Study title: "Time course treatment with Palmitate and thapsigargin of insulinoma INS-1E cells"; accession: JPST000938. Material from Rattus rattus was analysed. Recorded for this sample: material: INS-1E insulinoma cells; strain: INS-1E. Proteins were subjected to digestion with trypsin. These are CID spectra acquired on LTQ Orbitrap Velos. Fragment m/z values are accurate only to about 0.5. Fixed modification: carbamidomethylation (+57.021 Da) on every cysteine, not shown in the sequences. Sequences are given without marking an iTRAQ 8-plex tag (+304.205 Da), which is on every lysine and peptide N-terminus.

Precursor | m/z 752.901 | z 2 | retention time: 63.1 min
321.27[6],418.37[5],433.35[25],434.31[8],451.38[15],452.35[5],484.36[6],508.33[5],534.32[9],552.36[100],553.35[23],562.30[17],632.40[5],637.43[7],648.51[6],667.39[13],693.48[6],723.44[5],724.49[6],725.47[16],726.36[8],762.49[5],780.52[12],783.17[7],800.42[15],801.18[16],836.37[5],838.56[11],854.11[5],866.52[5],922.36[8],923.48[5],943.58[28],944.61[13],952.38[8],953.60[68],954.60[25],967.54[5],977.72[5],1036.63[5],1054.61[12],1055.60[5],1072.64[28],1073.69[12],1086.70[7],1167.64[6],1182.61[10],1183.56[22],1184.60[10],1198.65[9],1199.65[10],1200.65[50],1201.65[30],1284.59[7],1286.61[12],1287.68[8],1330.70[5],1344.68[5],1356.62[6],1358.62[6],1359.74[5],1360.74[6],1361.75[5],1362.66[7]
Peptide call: QEYLDTLYR - 0.99
Modified residues: only the fixed ones
Formula: C61[13C]7H105N16[15N]O21
Bonds covered: 8 of 8
Precursor neutral mass: 1503.787 Da
Order not fixed by the main ion series: none
Fragment ions:
321.27: y2-NH3
433.35: b1
451.38: y3
452.35: y3 M+1
534.32: a2 or y4-H2O
552.36: y4
553.35: y4 M+1
562.30: b2
667.39: y5
725.47: b3
726.36: b3 M+1
762.49: y6-H2O
780.52: y6
838.56: b4
943.58: y7
944.61: y7 M+1
953.60: b5
954.60: b5 M+1
1036.63: b6-H2O
1054.61: b6
1072.64: y8
1073.69: y8 M+1
1167.64: b7
1330.70: b8